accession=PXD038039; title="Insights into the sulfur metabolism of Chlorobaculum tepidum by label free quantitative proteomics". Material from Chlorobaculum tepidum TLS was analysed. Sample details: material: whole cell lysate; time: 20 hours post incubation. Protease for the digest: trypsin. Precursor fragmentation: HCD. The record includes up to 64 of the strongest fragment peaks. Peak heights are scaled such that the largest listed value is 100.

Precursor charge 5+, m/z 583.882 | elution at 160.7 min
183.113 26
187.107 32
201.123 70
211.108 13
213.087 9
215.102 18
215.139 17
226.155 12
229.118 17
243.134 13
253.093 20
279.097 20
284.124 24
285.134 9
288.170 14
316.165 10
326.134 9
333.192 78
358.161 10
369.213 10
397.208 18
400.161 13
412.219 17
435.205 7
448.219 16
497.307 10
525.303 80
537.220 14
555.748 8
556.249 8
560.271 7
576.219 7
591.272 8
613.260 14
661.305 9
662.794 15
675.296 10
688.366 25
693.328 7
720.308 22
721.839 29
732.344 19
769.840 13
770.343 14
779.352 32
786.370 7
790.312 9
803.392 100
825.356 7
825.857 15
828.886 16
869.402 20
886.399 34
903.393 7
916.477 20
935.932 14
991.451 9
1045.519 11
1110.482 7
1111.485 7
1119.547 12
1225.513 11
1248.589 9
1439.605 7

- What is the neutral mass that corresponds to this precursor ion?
  M = (m/z − 1.00728) × 5 = 2914.374 Da.

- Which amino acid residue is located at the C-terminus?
  The residue is lysine (K).

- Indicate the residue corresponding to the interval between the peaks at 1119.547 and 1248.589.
  Gap: 129.042 | Match: glutamate (E) | Residue mass: 129.043

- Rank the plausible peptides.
  KPDALYDLEVDVDGHEHIHFHDWK
Posterior probability: 99%
Other candidates: nothing close

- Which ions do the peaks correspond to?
  187.11 [int VD-CO] | 201.12 [int DL-CO] | 213.09 [int PD] | 215.10 [int VD] | 215.14 [int LE-CO] | 226.16 [b2] | 229.12 [int DL] | 243.13 [int LE] | 253.09 [int HD] | 279.10 [int YD] | 284.12 [int PDA] | 285.13 [int HF] | 316.17 [y2-NH3] | 333.19 [y2] | 358.16 [y5-NH3(2+)] | 397.21 [int PDAL] | 400.16 [int FHD] | 412.22 [b4] | 435.21 [y6(2+)] | 448.22 [y3] | 497.31 [a5] | 525.30 [b5] | 537.22 [int HFHD] | 560.27 [int PDALY] | 591.27 [y14(3+)] | 675.30 [int PDALYD] | 688.37 [b6] | 693.33 [y10(2+)] | 721.84 [y11(2+)] | 732.34 [y5] | 770.34 [y12-H2O(2+)] | 779.35 [y12(2+)] | 786.37 [b7-NH3] | 803.39 [b7] | 828.89 [y13(2+)] | 869.40 [y6] | 886.40 [y14(2+)] | 916.48 [b8] | 935.93 [y15(2+)] | 991.45 [y16-H2O(2+)] | 1045.52 [b9] | 1119.55 [y8] | 1248.59 [y9]

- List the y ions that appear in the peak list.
  y2, y3, y5, y6, y8, y9, y10, y11, y12, y13, y14 and y15.

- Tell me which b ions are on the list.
  b2, b4, b5, b6, b7, b8 and b9.

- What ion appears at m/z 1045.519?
  It is b9 at m/z 1045.519: the first 9 residues (KPDALYDLE), charge 1+.

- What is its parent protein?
  NADH dehydrogenase I, subunit 4 (ndhD, Q8KEB4), residues 468 to 491.